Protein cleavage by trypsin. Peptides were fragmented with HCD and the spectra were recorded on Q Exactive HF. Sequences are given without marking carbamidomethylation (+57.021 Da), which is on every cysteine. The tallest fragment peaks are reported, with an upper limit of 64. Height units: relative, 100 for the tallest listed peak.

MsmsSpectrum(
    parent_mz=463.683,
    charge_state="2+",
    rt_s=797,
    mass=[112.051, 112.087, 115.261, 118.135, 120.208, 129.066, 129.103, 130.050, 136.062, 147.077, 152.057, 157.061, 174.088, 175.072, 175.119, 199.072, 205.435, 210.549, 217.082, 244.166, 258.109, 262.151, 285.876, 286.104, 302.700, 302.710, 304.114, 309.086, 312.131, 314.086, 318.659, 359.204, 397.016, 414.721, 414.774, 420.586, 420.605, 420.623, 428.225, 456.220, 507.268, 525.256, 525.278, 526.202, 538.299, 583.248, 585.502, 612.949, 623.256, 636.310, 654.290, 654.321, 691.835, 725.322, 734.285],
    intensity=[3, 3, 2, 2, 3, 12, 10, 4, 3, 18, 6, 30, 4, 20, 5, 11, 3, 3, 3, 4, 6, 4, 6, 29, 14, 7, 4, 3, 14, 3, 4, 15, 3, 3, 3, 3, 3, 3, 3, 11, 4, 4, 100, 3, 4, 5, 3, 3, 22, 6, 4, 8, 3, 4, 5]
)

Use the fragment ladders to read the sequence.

Neutral precursor mass: 925.351 Da, from m/z 463.683 at charge 2+.

The y series goes from the C-terminus, and its starting value is water plus a proton (19.018):
y1 175.119: +156.101 = R
y2 262.151: +87.032 = S
y3 359.204: +97.053 = P
y4 526.202: +166.998 = S(+79.97)
y5 623.256: +97.054 = P
From the last y ion to the whole peptide (MH+): 303.10 = an unread stretch

For the b series, read from the N-terminus and start from a proton (1.007):
b2 175.072: +174.065 = a gap consistent with S + S
b3 304.114: +129.042 = E

These steps get as far as [174.065]EPS[+79.9663]PSR, leaving the gaps open.

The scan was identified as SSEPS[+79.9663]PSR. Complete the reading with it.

- SS: calculated 174.064, observed 174.065
Total: 925.354 Da calculated, 925.351 Da from the precursor.

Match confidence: very high
Identified fragments: 112.087 -> Imm-R-NH3, 147.077 -> a2, 157.061 -> b2-H2O, 175.072 -> b2, 175.119 -> y1, 199.072 -> internal SE-H2O, 217.082 -> internal SE, 262.151 -> y2, 286.104 -> b3-H2O, 304.114 -> b3, 312.131 -> y5^2, 359.204 -> y3, 428.225 -> y4-H3PO4, 525.278 -> y5-H3PO4, 526.202 -> y4, 623.256 -> y5, 654.321 -> y6-H3PO4, 734.285 -> y6-H2O